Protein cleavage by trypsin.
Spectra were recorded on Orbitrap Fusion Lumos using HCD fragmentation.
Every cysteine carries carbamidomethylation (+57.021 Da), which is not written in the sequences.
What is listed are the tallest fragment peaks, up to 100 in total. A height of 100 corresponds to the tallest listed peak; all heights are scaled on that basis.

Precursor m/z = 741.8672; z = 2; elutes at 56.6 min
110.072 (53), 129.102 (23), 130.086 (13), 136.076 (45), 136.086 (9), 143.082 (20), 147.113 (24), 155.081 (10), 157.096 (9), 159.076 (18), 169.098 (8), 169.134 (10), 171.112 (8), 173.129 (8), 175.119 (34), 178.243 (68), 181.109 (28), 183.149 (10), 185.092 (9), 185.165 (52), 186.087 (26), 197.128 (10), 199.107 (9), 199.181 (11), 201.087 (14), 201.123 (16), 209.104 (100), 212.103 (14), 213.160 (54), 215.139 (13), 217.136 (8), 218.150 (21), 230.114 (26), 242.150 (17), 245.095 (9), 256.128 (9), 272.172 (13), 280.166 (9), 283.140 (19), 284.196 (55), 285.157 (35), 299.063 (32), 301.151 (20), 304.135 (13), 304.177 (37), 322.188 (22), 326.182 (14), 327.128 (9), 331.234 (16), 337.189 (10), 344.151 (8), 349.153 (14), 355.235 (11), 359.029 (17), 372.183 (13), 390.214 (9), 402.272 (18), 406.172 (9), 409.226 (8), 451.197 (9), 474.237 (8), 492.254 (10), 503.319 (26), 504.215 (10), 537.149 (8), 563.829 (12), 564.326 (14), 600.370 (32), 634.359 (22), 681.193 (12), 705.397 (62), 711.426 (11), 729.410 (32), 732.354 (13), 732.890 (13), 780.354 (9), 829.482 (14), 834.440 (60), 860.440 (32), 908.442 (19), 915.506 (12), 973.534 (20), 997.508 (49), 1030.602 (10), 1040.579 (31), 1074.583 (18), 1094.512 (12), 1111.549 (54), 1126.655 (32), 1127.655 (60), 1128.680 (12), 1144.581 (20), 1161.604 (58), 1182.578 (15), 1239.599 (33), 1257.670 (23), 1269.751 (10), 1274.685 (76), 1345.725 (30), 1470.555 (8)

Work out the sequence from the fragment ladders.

In neutral form, the 2+ precursor at m/z 741.8672 has a mass of 1481.720 Da.

Stepping through the y ions from the C-terminus, beginning from water plus a proton (19.018):
y1 147.113: +128.095 = K
y2 218.150: +71.037 = A
y3 331.234: +113.084 = L/I
y4 402.272: +71.038 = A
y5 503.319: +101.047 = T
y6 634.359: +131.040 = M
y7 705.397: +71.038 = A
y8 834.440: +129.043 = E
y9 997.508: +163.068 = Y
y10 1111.549: +114.041 = N
y11 1182.578: +71.029 = A
y12 1239.599: +57.021 = G
Interval from the last y ion to the full peptide (MH+): 243.13 = a gap that could be D + K, or R + S

In the b series, reading runs from the N-terminus and begins at a proton (1.007):
b2 143.082: +142.075 = maybe A + A
b4 301.151: +158.069 = a gap that could be A + S, or G + T
b5 372.183: +71.032 = A

Given the precursor mass, the b ion at 143.082 and the y ion at 1239.599 break bonds that are 101.05 apart: T

These steps get as far as [142.075]TGANYEAMTALAK, leaving the gaps open. L = Leu or Ile.

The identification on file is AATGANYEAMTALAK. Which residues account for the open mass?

- AA: calculated 142.074, observed 142.075
Total: 1481.718 Da calculated, 1481.720 Da from the precursor.

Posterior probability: 0.99
Peak assignments: 129.102 is y1-H2O; 130.086 is y1-NH3; 136.076 is immonium Y; 143.082 is b2; 147.113 is y1; 201.123 is y2-NH3; 212.103 is int(ATG-H2O); 218.150 is y2; 230.114 is int(ATG); 283.140 is b4-H2O; 301.151 is b4; 304.135 is int(AMT); 331.234 is y3; 349.153 is int(ANY); 372.183 is b5; 402.272 is y4; 406.172 is int(GANY); 503.319 is y5; 634.359 is y6; 705.397 is y7; 834.440 is y8; 997.508 is y9; 1094.512 is y10-NH3; 1111.549 is y10; 1182.578 is y11; 1239.599 is y12